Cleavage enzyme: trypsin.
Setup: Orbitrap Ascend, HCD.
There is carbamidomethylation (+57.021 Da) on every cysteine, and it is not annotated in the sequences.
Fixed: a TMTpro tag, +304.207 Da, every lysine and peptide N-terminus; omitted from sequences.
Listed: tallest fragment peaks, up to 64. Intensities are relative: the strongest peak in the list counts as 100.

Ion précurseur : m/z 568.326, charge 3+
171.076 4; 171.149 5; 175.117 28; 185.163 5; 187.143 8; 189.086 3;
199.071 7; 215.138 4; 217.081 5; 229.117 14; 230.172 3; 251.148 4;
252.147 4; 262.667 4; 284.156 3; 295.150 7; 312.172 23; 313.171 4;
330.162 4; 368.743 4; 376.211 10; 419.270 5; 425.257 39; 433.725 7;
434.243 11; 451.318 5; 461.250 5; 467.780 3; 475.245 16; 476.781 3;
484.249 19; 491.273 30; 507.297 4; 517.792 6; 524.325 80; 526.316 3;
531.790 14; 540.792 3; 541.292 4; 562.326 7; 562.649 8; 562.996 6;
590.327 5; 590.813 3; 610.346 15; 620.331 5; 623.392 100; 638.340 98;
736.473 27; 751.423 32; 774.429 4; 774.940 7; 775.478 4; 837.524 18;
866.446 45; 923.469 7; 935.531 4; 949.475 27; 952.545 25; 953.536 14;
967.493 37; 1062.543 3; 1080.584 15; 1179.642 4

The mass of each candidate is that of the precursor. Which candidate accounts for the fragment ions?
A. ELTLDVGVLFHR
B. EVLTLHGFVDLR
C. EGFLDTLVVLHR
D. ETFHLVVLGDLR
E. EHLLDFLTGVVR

Selected: C, EGFLDTLVVLHR.

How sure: 99%
Fragment assignments: 623.392 y5, 638.340 b3, 524.325 y4, 866.446 b5, 425.257 y3, 967.493 b6, 751.423 b4, 491.273 b2, 175.117 y1, 736.473 y6, 949.475 b6-H2O, 952.545 y8, 312.172 y2, 837.524 y7, 610.346 a3, 1080.584 b7, 229.117 int. LD, 187.143 int. TL-CO, 562.649 precursor-NH3³⁺, 562.326 precursor-H2O³⁺, 295.150 y2-NH3, 199.071 int. DT-H2O, 620.331 b3-H2O, 217.081 int. DT, 419.270 y7²⁺, 215.138 int. TL, 368.743 y6²⁺, 262.667 y4²⁺, 1179.642 b8, 251.148 int. LH, 330.162 int. LDT, 507.297 y4-NH3, 935.531 y8-NH3, 189.086 int. DT-CO, 476.781 y8²⁺, 467.780 y8-H2O²⁺